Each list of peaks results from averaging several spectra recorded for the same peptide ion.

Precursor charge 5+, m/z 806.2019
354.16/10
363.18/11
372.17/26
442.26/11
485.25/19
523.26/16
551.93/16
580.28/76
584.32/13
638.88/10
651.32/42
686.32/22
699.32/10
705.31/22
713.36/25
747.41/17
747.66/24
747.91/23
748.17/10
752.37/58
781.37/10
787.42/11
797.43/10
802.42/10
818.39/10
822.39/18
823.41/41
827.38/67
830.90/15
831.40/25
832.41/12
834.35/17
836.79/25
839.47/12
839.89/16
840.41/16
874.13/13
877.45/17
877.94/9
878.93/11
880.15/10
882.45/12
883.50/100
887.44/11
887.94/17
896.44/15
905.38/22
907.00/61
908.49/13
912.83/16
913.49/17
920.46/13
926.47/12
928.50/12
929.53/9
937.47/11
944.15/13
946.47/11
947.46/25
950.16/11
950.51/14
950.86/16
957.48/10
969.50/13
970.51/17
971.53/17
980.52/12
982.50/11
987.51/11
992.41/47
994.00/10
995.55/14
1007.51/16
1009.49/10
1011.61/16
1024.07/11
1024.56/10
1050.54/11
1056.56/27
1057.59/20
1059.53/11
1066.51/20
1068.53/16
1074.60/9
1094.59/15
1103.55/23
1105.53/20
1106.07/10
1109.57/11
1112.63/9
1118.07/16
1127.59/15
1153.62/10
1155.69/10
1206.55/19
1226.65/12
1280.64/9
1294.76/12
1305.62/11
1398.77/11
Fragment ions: y5 523.26, y6 +G 580.28, y7 +A 651.32, y8 +T 752.37, y9 +A 823.41, y10 +W 1009.49, y11 +G 1066.51, y21^2+ 1068.53, y22^2+ +V 1118.07, b18^2+ 946.47, b26^3+ 926.47, y21-H2O^2+ 1059.53, b16-H2O^2+ 831.40, b17-H2O^2+ 887.94, b18-H2O^2+ 937.47, p^4+ 1007.51
Peptide: QVSDGVAHIHASFN[Deamidated]NTIVTITDRQGNALGWATAGGSGFR
Probability: 0.45
Also possible: QVSDGVAHIHASFNN[Deamidated]TIVTITDRQGNALGWATAGGSGFR, probability 0.40; another sequence or form, probability 0.15
Protein match: Small ribosomal subunit protein uS11 (rpsK, P0A7R9); Protein positions: 15-53

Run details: Taxon: Escherichia coli. Method used for fragmentation: HCD.